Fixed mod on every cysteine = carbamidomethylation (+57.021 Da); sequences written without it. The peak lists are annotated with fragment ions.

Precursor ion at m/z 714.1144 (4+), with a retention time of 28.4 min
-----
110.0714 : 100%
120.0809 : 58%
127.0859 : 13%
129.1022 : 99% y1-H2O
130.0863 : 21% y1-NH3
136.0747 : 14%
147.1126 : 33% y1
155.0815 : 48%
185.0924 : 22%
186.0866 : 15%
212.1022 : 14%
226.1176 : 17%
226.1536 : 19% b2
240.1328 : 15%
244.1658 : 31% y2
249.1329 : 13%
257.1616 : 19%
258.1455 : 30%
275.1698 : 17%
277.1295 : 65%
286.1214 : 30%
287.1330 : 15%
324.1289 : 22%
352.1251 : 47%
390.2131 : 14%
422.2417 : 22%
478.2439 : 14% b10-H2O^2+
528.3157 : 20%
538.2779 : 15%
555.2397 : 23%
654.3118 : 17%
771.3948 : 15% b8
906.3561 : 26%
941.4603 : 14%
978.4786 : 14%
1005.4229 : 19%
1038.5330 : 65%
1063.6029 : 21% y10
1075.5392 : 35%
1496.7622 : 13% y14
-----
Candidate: KPTAASNTTTPGMVSTNMTSTTLKSTPK
Probability correct: 0.60
Could also be: none

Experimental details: Sample details: run type: standard. The technique used to fragment the peptides was HCD. Source: synthetic peptides.